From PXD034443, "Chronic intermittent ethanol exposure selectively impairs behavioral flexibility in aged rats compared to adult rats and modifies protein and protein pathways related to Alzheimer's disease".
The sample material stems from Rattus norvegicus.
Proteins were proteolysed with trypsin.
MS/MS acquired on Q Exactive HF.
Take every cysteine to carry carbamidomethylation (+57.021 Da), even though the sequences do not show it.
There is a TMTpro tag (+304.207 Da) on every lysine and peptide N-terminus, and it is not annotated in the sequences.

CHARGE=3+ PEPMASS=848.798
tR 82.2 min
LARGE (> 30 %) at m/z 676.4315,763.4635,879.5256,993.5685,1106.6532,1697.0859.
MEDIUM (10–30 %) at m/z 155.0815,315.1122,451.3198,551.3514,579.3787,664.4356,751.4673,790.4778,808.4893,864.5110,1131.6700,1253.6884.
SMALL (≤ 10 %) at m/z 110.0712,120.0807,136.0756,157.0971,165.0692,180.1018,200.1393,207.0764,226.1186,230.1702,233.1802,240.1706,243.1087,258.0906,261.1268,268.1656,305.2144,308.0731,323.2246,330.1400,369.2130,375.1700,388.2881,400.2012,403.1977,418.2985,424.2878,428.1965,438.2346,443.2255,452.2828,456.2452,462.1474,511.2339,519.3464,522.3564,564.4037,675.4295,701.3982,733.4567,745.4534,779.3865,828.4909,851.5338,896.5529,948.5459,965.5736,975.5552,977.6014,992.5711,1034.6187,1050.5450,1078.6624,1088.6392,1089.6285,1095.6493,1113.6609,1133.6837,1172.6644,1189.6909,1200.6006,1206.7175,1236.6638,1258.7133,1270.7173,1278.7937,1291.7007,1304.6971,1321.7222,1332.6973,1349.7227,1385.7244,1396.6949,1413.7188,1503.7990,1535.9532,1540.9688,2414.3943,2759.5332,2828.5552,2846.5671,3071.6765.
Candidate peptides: {"FVLSGANIM[Oxidation]CPGLTSPGAK": 0.99}
Modifications: oxidation on M9 | Calculated mass: 2543.3737 Da | Share of listed intensity explained: 80% | Bonds covered: 18 of 18 | Organism: Rattus norvegicus | Measured neutral mass: 2543.372 Da | Residues the ladder does not order: none
Fragment matches: 676.4315 -> y4; 993.5685 -> b7; 1106.6532 -> b8; 763.4635 -> y5; 879.5256 -> b6; 1131.6700 -> y9; 864.5110 -> y6; 664.4356 -> b3; 451.3198 -> y1; 1253.6884 -> b9; 551.3514 -> b2; 808.4893 -> b5; 751.4673 -> b4; 579.3787 -> y3; 155.0815 -> int(PG); 790.4778 -> b5-18; 315.1122 -> int(CPG); 452.2828 -> b1; 522.3564 -> y2; 1189.6909 -> b9-64; 1413.7188 -> b10; 1078.6624 -> a8; 268.1656 -> int(PGL); 1236.6638 -> b9-17; 965.5736 -> a7; 1113.6609 -> y9-18; 1291.7007 -> y10; 305.2144 -> cleaved tag; 733.4567 -> b4-18; 308.0731 -> int(M[Oxidation]C); 1034.6187 -> y8; 1349.7227 -> b10-64; 1385.7244 -> a10; 851.5338 -> a6; 975.5552 -> b7-18; 369.2130 -> int(PGLT); 977.6014 -> y7; 428.1965 -> int(CPGL); 330.1400 -> int(SGAN); 462.1474 -> int(M[Oxidation]CPG); 120.0807 -> imm(F); 1503.7990 -> b12-64; 1088.6392 -> b8-18; 456.2452 -> int(PGLTS); 243.1087 -> int(GAN); 1396.6949 -> b10-17; 258.0906 -> int(CP); 226.1186 -> int(PGA); 261.1268 -> int(IM[Oxidation]); 375.1700 -> int(NIM[Oxidation]); 424.2878 -> a1; 1089.6285 -> b8-17; 745.4534 -> y5-18